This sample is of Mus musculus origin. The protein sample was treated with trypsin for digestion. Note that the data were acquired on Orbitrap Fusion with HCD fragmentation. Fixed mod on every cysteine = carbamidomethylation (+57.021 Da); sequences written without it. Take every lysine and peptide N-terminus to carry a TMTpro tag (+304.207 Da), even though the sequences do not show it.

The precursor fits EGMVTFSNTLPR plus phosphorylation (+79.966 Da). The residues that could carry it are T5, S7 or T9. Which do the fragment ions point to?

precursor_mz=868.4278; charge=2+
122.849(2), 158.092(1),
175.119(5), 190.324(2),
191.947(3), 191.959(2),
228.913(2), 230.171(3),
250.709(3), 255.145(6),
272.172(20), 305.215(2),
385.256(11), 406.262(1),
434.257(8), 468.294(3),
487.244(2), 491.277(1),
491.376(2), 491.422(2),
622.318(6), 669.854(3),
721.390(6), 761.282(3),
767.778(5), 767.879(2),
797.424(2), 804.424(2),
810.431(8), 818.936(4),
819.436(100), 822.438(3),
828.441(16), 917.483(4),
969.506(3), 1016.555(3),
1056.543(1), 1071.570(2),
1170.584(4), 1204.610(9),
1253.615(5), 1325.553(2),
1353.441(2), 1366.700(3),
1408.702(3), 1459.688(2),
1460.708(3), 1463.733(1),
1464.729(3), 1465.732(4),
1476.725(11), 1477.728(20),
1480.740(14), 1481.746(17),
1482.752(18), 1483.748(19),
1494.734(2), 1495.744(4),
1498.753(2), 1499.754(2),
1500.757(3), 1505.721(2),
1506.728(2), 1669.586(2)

Checked against b7 at 1056.543 and b8 at 1170.584: T9 fits, no fit for S7. T9 accounts for b5 at 822.438, b6 at 969.506 and b8 at 1170.584, which T5 cannot do. The peptide is EGMVTFSNT[Phospho]LPR; the site is T9.

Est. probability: 0.98
Peak identities:
m/z 819.436: precursor-H3PO4²⁺
m/z 272.172: y2
m/z 385.256: y3
m/z 1204.610: y11-H3PO4
m/z 434.257: b1
m/z 721.390: b4
m/z 622.318: b3
m/z 255.145: y2-NH3
m/z 1253.615: b9-H3PO4
m/z 175.119: y1
m/z 917.483: y8-H3PO4
m/z 1170.584: b8
m/z 969.506: b6
m/z 1016.555: y9-H3PO4
m/z 468.294: y4-H3PO4
m/z 1366.700: b10-H3PO4
m/z 822.438: b5
m/z 804.424: b5-H2O
m/z 305.215: cleaved tag
m/z 1463.733: b11-H3PO4
m/z 1056.543: b7
m/z 406.262: a1
m/z 158.092: y1-NH3
m/z 491.277: b2